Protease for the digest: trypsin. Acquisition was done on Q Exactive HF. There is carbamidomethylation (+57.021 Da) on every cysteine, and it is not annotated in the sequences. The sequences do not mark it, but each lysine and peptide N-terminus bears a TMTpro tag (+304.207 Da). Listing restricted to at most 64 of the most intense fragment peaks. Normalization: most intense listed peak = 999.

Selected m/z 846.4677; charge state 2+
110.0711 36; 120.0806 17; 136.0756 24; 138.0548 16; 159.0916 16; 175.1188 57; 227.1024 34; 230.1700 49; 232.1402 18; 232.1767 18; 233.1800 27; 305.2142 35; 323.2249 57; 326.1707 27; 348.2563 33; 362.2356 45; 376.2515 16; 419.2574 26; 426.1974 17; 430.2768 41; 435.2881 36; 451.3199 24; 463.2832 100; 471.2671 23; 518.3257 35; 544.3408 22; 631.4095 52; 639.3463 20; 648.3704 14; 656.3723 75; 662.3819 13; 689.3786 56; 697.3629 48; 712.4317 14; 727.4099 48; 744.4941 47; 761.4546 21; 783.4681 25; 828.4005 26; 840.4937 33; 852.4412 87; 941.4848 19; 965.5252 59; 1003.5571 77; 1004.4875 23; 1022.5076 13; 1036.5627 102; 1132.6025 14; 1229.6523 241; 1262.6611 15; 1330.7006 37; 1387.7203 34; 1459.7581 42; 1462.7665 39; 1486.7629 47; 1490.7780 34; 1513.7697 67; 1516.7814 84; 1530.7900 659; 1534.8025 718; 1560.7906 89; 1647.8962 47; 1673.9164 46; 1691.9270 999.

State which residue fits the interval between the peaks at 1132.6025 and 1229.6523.
A gap of 97.0498 fits proline (P), residue mass 97.0528.

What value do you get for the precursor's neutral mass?
The m/z less the proton mass (1.00728), all multiplied by 2, is 1690.921 Da.

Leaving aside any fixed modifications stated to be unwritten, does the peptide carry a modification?
Nope.

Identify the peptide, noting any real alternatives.
1. GTPEYLAPEVVGR (0.99)

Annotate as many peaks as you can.
136.0756,Y immonium
175.1188,y1
232.1402,y2
305.2142,whole tag
326.1707,PEV internal
362.2356,b1
430.2768,y4
435.2881,a2
463.2832,b2
639.3463,y6-NH3
656.3723,y6
689.3786,b4
727.4099,y7
840.4937,y8
852.4412,b5
965.5252,b6
1003.5571,y9
1036.5627,b7
1132.6025,y10
1229.6523,y11
1262.6611,b9
1330.7006,y12
1691.9270,p

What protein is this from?
CaM kinase-like vesicle-associated protein (Camkv, Q63092), residues 182 to 194.

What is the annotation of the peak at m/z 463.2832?
Ion: b2. m/z: 463.2832. Corresponds to the first 2 residues (GT), charge 1+.

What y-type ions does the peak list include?
y1, y2, y4, y6, y7, y8, y9, y10, y11 and y12.